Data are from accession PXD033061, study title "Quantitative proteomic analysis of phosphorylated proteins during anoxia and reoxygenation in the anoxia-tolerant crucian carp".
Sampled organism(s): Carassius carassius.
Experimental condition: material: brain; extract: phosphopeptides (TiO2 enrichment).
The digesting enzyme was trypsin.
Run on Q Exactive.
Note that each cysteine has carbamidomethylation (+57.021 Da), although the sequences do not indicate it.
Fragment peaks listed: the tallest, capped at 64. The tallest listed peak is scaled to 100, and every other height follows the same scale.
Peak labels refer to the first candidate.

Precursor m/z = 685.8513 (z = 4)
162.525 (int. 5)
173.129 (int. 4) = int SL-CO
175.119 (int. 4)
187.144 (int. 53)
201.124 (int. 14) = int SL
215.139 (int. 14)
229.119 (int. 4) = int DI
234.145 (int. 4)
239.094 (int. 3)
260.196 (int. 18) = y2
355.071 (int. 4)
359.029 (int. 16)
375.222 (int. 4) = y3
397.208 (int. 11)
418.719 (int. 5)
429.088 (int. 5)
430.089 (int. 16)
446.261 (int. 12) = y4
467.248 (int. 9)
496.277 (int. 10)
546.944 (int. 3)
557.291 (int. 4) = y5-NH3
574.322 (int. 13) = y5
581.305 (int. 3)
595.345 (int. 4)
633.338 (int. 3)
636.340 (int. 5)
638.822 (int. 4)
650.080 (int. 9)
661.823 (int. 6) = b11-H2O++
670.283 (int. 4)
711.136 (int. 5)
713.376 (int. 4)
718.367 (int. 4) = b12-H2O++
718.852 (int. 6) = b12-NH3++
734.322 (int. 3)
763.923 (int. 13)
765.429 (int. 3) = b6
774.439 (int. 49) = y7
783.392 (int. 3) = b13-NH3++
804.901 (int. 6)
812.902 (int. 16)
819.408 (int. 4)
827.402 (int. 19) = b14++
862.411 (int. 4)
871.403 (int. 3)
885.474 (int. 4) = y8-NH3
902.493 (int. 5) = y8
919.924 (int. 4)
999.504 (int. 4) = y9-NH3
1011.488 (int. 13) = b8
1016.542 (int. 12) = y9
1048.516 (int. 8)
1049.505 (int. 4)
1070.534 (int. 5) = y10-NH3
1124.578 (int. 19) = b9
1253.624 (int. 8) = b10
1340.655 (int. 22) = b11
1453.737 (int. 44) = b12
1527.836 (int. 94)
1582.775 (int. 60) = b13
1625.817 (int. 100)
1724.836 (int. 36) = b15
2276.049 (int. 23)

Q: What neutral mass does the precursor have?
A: M = (m/z − 1.00728) × 4 = 2739.376 Da.

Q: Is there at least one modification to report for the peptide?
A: No, nothing to report.

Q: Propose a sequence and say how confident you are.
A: KKHELEMDIESLEAANQSLQADLK (prob. 99%)